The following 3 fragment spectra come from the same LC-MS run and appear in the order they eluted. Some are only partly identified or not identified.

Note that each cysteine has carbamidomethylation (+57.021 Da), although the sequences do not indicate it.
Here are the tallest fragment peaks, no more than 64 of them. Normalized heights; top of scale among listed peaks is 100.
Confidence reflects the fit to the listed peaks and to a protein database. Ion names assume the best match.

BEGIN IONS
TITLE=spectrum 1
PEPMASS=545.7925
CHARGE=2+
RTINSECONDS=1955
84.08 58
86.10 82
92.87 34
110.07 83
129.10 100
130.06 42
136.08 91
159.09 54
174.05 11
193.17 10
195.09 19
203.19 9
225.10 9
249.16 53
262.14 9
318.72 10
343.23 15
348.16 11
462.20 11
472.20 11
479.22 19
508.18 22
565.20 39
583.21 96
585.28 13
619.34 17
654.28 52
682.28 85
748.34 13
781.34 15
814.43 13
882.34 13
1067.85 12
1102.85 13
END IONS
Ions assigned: -
Hits: unknown

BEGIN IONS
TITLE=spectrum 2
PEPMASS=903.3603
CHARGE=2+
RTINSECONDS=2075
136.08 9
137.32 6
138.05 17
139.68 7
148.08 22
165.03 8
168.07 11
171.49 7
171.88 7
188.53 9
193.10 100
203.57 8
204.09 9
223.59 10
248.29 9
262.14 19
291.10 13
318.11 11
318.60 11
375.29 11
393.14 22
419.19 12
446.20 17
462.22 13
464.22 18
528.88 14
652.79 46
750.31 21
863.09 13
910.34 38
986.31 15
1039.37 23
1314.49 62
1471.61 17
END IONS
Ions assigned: -
Hits: none found

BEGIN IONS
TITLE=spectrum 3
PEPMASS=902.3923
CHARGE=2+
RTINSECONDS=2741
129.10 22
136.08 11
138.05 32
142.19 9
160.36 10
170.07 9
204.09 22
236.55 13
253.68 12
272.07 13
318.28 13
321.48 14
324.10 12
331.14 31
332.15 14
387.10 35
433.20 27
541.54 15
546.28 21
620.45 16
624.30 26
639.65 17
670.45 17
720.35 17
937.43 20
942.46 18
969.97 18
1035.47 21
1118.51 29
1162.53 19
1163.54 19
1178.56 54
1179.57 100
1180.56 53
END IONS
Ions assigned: -
Hits: unidentified

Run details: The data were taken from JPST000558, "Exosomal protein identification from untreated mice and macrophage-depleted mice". The material is from Mus musculus. The study asks which proteins on plasma-derived exosomes may relate to exosome clearance, which is delayed in mice lacking macrophages. Exosomes from the plasma of macrophage-depleted mice and of untreated control mice were compared by proteomics, with three samples per group. Conditions of this sample: material: plasma-derived exosomes; treatment: macrophage depletion. The protease here was trypsin. Instrument used: Q Exactive.